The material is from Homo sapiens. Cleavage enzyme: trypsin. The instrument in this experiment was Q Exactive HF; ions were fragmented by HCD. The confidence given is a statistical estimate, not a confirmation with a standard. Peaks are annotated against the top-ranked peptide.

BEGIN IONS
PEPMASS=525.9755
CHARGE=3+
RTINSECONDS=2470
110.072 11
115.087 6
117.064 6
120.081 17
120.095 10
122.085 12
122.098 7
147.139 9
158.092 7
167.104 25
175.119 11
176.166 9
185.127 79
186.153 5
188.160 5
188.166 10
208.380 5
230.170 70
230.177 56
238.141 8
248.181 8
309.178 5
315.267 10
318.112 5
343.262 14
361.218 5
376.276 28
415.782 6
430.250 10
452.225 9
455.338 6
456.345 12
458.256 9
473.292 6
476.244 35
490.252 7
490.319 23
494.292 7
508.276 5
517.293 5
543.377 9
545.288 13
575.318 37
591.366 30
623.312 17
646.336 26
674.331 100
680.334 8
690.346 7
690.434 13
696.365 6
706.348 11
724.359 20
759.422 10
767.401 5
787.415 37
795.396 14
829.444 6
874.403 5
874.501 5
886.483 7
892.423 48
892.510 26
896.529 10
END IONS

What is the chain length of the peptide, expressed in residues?
11 residues in total.

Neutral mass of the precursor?
It comes to 1574.905 Da, via (m/z − 1.00728) × 3.

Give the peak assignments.
674.33 b(5) | 230.17 cleaved tag | 787.42 b(6) | 591.37 y(3) | 376.28 y(1) | 646.34 a(5) | 490.32 y(2) | 545.29 b(4) | 690.43 y(4) | 759.42 a(6) | 458.26 b(3) | 886.48 b(7) | 473.29 y(2)-NH3 | 517.29 a(4)

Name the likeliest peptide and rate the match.
(+229.16)-NGGSEIVVTNK(+229.16) (0.99)

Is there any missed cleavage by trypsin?
No.

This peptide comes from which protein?
E3 ubiquitin-protein ligase NEDD4 (NEDD4, P46934), residues 1136 to 1146.

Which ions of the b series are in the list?
b3, b4, b5, b6 and b7.